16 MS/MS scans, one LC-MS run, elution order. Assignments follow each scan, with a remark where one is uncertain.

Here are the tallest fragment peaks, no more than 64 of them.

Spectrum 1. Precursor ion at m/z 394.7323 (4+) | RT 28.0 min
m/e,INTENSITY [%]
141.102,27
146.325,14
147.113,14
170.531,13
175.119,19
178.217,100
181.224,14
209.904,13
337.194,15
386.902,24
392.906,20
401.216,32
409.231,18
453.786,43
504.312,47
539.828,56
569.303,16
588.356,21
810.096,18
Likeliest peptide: not identified

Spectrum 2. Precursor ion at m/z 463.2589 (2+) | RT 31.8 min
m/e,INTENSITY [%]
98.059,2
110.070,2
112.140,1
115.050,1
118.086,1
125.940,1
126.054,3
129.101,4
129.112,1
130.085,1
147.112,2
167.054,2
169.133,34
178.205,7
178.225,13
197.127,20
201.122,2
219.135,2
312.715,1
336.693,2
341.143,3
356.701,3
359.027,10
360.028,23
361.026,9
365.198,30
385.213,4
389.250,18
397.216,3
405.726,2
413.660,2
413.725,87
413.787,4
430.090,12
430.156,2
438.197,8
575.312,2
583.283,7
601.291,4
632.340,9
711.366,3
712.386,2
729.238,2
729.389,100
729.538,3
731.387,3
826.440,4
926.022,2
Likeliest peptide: unassigned

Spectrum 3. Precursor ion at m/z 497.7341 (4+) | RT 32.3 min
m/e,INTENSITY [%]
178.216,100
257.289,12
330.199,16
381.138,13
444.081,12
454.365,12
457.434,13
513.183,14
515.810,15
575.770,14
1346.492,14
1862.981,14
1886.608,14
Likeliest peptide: HMEDEDSDLKEGGKK(gg)R, probability 25%; HMEDEDSDLKEGGK(gg)KR, probability 25%; HMEDEDSDLK(gg)EGGKKR, probability 5%
Labelled peaks, taking the likeliest candidate: {"y5++": 330.199, "b4": 513.183}

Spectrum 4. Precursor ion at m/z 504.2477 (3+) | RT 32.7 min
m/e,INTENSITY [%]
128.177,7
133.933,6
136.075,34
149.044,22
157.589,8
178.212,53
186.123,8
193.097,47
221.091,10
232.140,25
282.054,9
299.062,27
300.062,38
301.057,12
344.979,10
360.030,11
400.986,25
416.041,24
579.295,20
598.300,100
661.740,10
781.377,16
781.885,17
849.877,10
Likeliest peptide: not identified

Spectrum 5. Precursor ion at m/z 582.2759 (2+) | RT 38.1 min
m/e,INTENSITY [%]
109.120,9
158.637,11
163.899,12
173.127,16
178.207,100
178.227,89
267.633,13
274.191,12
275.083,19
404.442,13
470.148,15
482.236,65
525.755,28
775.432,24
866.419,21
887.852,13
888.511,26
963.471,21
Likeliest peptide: none found

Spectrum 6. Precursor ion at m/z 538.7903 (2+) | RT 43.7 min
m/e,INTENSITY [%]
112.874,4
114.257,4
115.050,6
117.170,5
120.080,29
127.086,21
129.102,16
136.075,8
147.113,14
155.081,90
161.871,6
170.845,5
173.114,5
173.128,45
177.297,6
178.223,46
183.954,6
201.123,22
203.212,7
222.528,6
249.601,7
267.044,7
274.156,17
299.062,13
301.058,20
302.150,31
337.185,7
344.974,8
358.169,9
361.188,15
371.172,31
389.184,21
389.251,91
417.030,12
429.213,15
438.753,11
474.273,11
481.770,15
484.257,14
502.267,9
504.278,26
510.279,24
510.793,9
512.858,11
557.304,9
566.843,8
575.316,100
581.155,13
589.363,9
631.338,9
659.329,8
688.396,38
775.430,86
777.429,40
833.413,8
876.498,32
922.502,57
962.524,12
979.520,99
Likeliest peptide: not identified

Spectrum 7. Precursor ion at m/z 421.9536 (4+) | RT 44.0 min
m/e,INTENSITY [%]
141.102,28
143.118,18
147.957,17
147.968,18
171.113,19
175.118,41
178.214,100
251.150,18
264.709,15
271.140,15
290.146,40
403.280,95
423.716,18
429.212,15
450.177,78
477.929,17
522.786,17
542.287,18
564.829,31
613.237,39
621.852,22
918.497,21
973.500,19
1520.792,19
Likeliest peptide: YMK(gg)HTVVVYC(cam)DR, probability 90%
Modifications: a diglycine remnant of ubiquitin on K3 and carbamidomethylation on C10 | Molecular formula: C73H113N21O21S2 | Monoisotopic mass: 1683.7861 Da | Backbone bonds with an ion: 5 of 11 | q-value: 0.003 | Order not shown by the fragments: Y1-V7
Labelled peaks: {"y3": 450.177, "y1": 175.118, "y2": 290.146, "y4": 613.237, "b7": 973.500}

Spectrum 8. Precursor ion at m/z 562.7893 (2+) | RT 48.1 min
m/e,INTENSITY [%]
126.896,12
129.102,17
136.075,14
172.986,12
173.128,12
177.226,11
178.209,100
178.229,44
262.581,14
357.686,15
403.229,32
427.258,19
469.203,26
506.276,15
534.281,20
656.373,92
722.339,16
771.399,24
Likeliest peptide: unidentified

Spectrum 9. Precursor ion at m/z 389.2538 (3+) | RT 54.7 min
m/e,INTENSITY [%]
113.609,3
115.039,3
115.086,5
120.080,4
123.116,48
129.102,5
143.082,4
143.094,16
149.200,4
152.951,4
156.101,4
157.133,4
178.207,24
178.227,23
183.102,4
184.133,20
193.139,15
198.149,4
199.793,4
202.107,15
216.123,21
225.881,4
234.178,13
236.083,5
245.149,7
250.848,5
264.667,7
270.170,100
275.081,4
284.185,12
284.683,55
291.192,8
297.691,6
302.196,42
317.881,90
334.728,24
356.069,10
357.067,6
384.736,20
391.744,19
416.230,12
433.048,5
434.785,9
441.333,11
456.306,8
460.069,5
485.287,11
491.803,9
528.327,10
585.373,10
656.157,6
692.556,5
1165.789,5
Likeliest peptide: no reliable match

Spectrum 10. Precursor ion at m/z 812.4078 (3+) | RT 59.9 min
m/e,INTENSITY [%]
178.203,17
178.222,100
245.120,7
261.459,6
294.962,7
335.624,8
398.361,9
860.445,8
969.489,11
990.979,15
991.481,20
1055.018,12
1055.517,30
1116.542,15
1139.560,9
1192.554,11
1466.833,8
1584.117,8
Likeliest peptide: GGVIQSVSSWK(gg)HGSGTQYVSTR, probability 60%
Labelled peaks: {"y10": 1055.517, "y17++ 13C": 991.481, "y17++": 990.979, "y18++": 1055.018, "y11": 1192.554}

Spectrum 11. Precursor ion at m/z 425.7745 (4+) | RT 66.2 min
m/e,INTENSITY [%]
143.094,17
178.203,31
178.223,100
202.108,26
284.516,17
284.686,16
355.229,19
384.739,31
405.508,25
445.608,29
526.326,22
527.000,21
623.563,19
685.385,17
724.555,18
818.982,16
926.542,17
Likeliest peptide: not identified

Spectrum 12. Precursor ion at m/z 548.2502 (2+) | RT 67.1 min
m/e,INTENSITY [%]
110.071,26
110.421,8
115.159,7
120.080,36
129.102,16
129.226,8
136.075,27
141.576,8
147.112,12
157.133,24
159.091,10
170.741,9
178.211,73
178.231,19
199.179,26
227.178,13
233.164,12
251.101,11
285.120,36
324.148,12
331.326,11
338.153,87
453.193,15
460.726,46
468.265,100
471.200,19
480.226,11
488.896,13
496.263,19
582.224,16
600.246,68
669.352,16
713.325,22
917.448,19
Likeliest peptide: none found

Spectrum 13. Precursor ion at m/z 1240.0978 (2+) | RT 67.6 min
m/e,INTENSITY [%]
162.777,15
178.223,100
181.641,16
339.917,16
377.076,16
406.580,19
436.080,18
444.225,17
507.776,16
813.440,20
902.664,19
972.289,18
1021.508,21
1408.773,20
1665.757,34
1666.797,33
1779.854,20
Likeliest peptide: RMLDPSIKGTFHWSGNEQM(ox)TK, probability 50%; RM(ox)LDPSIKGTFHWSGNEQMTK, probability 5%
Labelled peaks, taking the likeliest candidate: {"y14": 1666.797, "b7": 813.440, "y15": 1779.854}

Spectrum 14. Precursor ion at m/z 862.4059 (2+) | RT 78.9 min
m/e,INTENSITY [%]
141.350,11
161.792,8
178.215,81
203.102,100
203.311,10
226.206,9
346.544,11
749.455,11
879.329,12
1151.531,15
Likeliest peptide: EMC(cam)K(gg)EFLVLGEAPS, probability 60%
Labelled peaks: {"y2": 203.102, "b8": 1151.531}

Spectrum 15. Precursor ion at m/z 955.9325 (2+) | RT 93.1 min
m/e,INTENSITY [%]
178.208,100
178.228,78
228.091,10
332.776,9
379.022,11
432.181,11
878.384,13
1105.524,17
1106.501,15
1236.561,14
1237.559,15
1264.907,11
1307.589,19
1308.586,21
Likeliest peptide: (ac)-SK(gg)TMAMNLLEDWC(cam)R, probability 90%
Modifications: acetylation on the N-terminus, a diglycine remnant of ubiquitin on K2 and carbamidomethylation on C13 | Molecular formula: C79H127N23O26S3 | Monoisotopic mass: 1909.8485 Da | Backbone bonds with an ion: 4 of 13 | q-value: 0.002 | Order not shown by the fragments: S1-M4, N7-L8, L9-R14
Labelled peaks: {"y10 13C": 1308.586, "y10": 1307.589, "y8": 1105.524, "y9 13C": 1237.559, "y9": 1236.561, "y6": 878.384}

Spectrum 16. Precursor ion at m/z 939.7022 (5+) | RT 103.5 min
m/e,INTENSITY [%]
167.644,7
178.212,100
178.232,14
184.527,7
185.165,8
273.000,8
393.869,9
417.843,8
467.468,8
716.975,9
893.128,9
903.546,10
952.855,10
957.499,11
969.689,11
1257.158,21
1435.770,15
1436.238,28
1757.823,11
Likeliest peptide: not identified

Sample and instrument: Source organism: Homo sapiens. Sample details: strain: HEK293T; material: cells; extract: K-ε-GG ubiquitin remnant peptide enrichment. The proteins underwent trypsin digestion. The instrument was Orbitrap Fusion Lumos, and the fragmentation method was HCD.